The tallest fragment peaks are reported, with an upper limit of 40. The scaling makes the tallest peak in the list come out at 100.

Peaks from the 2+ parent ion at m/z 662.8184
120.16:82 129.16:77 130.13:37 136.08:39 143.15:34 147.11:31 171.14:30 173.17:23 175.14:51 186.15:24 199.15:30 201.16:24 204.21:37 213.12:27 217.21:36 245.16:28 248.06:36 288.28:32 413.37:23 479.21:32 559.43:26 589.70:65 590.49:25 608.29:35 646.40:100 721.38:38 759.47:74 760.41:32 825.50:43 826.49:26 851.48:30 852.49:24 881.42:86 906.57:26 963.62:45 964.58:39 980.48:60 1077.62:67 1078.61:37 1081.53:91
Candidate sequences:
* SC[Carbamidomethyl]NGFISAAELR: very strong
Modifications: carbamidomethylation on C2 | Chemical formula: C55H89N17O19S | Calculated monoisotopic mass: 1323.6241 Da | Share of listed intensity explained: 36% | Bonds covered: 8 of 11 | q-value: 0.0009 | From protein: EF-hand domain-containing protein (A0A913X8R3) | Species: Exaiptasia diaphana | Observed mass: 1323.622 Da | Stretches of unproven order: S1-C2, A8-E10
Interpreted peaks: 646.40 y6 | 120.16 immonium F | 759.47 y7 | 1077.62 y10 | 175.14 y1 | 963.62 y9 | 1078.61 y10 M+1 | 248.06 b2 | 288.28 y2 | 760.41 y7 M+1 | 906.57 y8 | 559.43 y5

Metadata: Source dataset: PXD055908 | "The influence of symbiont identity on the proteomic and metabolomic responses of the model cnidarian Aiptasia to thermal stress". The biological material was derived from Exaiptasia diaphana. The sample: material: host tissue fraction (symbionts removed). Cleavage enzyme: trypsin. Mass spectrometer Orbitrap Fusion Lumos, fragmentation HCD. Fragments were measured at unit resolution, so match them within 0.5 m/z.